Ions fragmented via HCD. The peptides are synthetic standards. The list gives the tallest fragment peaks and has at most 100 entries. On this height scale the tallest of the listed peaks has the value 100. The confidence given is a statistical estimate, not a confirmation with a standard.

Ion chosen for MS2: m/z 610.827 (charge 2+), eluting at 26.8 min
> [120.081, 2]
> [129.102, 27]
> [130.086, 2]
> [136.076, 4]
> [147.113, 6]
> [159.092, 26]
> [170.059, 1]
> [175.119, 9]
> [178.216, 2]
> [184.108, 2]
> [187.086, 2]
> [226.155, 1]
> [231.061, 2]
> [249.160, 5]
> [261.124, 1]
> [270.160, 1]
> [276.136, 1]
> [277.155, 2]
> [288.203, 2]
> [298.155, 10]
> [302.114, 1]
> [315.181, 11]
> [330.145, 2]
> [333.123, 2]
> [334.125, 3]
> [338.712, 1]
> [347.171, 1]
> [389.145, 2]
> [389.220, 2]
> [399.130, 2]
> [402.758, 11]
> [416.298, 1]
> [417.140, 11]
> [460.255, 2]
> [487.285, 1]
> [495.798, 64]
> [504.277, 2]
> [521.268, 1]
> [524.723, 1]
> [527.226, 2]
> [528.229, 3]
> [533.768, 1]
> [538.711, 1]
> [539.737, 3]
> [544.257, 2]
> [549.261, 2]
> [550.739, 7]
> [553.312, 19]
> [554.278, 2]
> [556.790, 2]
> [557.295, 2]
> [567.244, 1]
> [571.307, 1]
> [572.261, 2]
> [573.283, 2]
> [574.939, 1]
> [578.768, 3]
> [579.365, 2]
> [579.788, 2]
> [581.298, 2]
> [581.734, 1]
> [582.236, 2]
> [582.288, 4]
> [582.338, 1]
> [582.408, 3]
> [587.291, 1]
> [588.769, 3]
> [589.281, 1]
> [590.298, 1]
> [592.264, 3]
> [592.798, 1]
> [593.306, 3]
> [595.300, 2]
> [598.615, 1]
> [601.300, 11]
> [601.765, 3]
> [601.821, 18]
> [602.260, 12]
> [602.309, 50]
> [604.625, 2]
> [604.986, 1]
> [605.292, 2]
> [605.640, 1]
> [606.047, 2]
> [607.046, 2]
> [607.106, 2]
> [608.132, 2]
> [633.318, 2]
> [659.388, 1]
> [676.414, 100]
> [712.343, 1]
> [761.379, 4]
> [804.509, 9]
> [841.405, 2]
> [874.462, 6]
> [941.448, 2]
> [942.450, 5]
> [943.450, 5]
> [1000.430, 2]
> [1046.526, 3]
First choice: DDWKPYKLR
Confidence: 0.99
Lower-ranked matches: none close
Modified residues: none
Elemental formula: C57H85N15O15
Calculated monoisotopic mass: 1219.6350 Da
Intensity explained: 63%
Neutral mass: 1219.639 Da
Order not fixed by the main ion series: none
Interpreted peaks: 136.076 is imm. Y, 159.092 is imm. W, 175.119 is y1, 226.155 is int. KP, 231.061 is b2, 261.124 is int. PY, 288.203 is y2, 302.114 is int. DW, 315.181 is int. WK, 338.712 is y5(2+), 389.145 is a3, 389.220 is int. KPY, 399.130 is b3-18, 402.758 is y6(2+), 416.298 is y3, 417.140 is b3, 487.285 is y7-17(2+), 495.798 is y7(2+), 527.226 is b4-18, 553.312 is y8(2+), 579.365 is y4, 601.821 is precursor-18(2+), 602.309 is precursor-17(2+), 659.388 is y5-17, 676.414 is y5, 804.509 is y6, 1046.526 is b8